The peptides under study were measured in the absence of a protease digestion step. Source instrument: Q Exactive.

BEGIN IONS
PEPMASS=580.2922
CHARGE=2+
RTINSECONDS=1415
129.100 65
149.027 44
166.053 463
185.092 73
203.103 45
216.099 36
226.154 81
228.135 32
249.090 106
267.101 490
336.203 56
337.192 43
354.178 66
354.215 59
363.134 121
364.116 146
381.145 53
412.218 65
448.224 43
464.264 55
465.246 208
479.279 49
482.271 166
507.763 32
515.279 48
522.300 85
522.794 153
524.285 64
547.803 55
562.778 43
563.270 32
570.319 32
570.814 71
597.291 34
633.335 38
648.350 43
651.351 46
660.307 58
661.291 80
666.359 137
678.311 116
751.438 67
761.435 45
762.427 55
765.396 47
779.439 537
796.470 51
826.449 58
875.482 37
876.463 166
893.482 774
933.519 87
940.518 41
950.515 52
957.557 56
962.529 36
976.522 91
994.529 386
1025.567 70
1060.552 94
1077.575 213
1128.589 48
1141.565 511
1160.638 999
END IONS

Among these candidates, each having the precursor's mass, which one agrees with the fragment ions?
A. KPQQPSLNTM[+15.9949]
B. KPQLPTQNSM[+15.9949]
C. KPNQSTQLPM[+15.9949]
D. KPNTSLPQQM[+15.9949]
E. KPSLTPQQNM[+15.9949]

Answer: A

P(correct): 99%
Matched peaks: 166.053 is y1; 267.101 is y2; 381.145 is y3; 678.311 is y6; 226.154 is b2; 354.215 is b3; 482.271 is b4; 666.359 is b6; 779.439 is b7; 893.482 is b8; 994.529 is b9; 203.103 is y2-CH4SO; 249.090 is y2-H2O; 363.134 is y3-H2O; 364.116 is y3-NH3; 660.307 is y6-H2O; 661.291 is y6-NH3; 336.203 is b3-H2O; 464.264 is b4-H2O; 465.246 is b4-NH3; 648.350 is b6-H2O; 761.435 is b7-H2O; 876.463 is b8-NH3; 976.522 is b9-H2O; 185.092 is int. PS; 216.099 is int. NT; 228.135 is int. LN; 354.178 is int. PQQ; 412.218 is int. PSLN